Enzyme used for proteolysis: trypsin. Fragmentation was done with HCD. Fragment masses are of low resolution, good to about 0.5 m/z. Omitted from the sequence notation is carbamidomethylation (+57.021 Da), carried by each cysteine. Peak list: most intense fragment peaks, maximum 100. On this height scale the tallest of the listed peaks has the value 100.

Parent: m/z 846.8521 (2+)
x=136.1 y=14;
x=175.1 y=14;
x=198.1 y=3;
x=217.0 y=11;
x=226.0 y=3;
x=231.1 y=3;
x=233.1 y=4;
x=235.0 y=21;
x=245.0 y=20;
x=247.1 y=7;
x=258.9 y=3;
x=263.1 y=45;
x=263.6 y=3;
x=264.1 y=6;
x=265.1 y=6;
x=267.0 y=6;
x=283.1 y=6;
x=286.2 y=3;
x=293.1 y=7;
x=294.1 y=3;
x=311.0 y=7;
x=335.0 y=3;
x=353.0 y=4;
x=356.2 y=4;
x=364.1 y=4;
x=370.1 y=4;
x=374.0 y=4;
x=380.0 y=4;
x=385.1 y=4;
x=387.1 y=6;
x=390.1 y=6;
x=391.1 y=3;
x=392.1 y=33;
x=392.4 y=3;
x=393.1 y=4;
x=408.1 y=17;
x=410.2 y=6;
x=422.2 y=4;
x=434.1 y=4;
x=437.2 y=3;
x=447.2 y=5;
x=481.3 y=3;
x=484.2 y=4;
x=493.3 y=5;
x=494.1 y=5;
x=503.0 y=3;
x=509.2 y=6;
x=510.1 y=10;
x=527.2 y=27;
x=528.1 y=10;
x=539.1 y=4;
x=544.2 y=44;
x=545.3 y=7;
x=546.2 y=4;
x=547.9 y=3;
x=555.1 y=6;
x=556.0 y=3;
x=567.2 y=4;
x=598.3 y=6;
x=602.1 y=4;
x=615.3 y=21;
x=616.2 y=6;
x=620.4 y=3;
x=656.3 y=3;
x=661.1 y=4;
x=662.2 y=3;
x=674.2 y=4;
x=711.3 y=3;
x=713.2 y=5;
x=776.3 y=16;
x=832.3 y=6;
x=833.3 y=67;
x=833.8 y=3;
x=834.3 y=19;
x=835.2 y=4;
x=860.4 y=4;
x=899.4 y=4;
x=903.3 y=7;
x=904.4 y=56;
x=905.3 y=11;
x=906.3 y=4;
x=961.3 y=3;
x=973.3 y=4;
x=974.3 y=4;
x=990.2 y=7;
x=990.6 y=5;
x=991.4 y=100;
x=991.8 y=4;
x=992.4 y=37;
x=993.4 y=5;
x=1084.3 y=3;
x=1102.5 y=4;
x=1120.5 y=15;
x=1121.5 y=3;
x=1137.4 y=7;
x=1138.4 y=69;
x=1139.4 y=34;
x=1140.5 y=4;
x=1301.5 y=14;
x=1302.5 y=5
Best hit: FDEYFSAGCAPGSQ[+0.9840]R, probability 0.55
Measured neutral mass: 1691.690 Da
Peak annotations: 136.1 immonium Y, 175.1 y(1), 235.0 a(2), 245.0 b(2)-18, 263.1 b(2), 364.1 a(3), 391.1 y(3), 392.1 b(3), 408.1 y(8)-18^2, 527.2 a(4) or y(5)-18, 545.3 y(5), 555.1 b(4), 556.0 b(4) isotope, 598.3 y(6)-18, 616.2 y(6), 674.2 a(5), 776.3 y(7), 832.3 a(7), 833.3 y(8), 860.4 b(7), 899.4 b(8)-18, 904.4 y(9), 905.3 y(9) isotope, 973.3 y(10)-18, 974.3 y(10)-17, 991.4 y(10), 1120.5 y(11)-18 or a(10), 1138.4 y(11), 1139.4 y(11) isotope, 1301.5 y(12)